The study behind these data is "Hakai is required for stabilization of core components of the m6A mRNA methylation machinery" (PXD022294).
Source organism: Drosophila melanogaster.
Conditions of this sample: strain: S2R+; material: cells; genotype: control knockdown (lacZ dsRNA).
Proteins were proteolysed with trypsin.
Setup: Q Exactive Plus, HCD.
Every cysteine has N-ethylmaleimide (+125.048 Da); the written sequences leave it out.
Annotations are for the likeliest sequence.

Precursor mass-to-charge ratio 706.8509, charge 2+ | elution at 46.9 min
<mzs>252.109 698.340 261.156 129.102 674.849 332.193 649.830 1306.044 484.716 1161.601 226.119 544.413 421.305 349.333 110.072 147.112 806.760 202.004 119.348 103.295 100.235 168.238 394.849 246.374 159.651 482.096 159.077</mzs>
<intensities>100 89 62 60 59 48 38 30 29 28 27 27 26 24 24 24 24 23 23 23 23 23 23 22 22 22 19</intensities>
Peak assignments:
| m/z | ion |
|---|---|
| 147.112 | y1 +K |
| 261.156 | y2 +N |
| 332.193 | y3 +A |
| 1161.601 | y10 |
| 649.830 | y11++ +H |
| 252.109 | b2 +NH |
| 484.716 | b8++ |
| 129.102 | y1-H2O |
| 674.849 | prec-CH4SO++ |
| 698.340 | prec-NH3++ |
| 110.072 | immonium H |
Candidates:
1. NHAM[Oxidation]QQLEIANK - almost certain, 99%
Modifications: oxidation on M4
Molecular formula: C58H97N19O20S
Precursor mass error: -0.4 ppm
Share of listed intensity explained: 60%
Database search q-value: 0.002
Precursor neutral mass: 1411.687 Da